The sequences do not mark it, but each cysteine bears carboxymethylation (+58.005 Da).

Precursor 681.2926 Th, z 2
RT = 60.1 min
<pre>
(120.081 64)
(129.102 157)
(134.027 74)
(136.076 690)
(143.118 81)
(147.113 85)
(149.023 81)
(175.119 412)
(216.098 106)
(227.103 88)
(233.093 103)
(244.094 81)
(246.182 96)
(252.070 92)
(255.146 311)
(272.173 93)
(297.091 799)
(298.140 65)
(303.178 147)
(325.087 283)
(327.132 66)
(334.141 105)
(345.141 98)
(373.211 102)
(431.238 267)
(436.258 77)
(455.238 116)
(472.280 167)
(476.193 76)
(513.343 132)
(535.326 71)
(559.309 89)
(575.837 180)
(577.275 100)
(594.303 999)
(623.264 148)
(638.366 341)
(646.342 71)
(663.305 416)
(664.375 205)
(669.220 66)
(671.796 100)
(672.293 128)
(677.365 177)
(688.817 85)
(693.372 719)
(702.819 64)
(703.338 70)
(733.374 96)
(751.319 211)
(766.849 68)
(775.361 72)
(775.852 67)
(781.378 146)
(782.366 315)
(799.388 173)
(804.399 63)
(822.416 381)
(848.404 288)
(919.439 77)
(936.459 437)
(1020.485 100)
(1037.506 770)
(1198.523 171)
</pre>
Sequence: YCTNEVYQQR
Confidence in the match: 99%
Modifications: only the fixed ones; Formula: C57H84N16O21S; Theoretical neutral mass: 1360.5718 Da; Error: -0.8 ppm; From protein: Rho guanine nucleotide exchange factor 26 (ARHGEF26, Q96DR7); Protein positions: 532-541; Species: Homo sapiens
Peak identities:
m/z 175.12: y1
m/z 303.18: y2
m/z 431.24: y3
m/z 594.30: y4
m/z 693.37: y5
m/z 822.42: y6
m/z 936.46: y7
m/z 1037.51: y8
m/z 1198.52: y9
m/z 325.09: b2
m/z 669.22: b5
m/z 577.28: y4-NH3
m/z 804.40: y6-H2O
m/z 919.44: y7-NH3
m/z 1020.49: y8-NH3
m/z 297.09: a2
m/z 672.29: p-H2O^2
m/z 216.10: int. TN
m/z 244.09: int. NE
m/z 327.13: int. TNE-H2O
m/z 345.14: int. TNE
m/z 136.08: imm(Y)

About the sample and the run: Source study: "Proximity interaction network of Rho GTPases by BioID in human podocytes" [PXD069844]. The sample derives from Homo sapiens. Sample conditions: material: immortalized podocytes, streptavidin pulldown; treatment: BioID bait Rac1; genotype: nucleotide-free mutant. Proteins were cut into peptides with trypsin. For these measurements the instrument was Orbitrap Fusion.